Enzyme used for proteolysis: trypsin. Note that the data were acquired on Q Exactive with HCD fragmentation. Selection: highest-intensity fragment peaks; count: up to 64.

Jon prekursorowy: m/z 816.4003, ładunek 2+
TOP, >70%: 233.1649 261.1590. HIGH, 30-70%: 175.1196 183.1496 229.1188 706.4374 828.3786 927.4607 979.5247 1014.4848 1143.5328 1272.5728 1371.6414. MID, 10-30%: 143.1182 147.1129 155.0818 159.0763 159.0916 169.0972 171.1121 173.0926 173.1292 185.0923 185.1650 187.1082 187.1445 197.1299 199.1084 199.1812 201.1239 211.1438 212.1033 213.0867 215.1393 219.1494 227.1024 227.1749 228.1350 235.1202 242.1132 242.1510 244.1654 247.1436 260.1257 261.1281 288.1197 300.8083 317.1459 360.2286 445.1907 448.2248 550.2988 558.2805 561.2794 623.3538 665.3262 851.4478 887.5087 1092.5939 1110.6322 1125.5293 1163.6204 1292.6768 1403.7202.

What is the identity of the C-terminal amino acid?
Arginine (R).

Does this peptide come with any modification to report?
No, none.

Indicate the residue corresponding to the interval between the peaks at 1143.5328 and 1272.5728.
Difference 129.0400, in line with glutamate (E) (residue mass 129.0426).

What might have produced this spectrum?
IFVEESVYDEFVR - 0.99

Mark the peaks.
y1+ 175.1196; a2+ 233.1649; b2+ 261.1590; b3+ 360.2286; internal VEES 445.1907; y4+ 550.2988; y5+ 665.3262; y6+ 828.3786; y7+ 927.4607; y8+ 1014.4848; y9-H2O+ 1125.5293; y9+ 1143.5328; y10+ 1272.5728; y11+ 1371.6414

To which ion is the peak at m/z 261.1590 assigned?
The ion b2+ accounts for m/z 261.1590: the first 2 residues (IF), charge 1+.

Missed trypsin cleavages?
None present.

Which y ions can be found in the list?
y1, y4, y5, y6, y7, y8, y9, y10 and y11.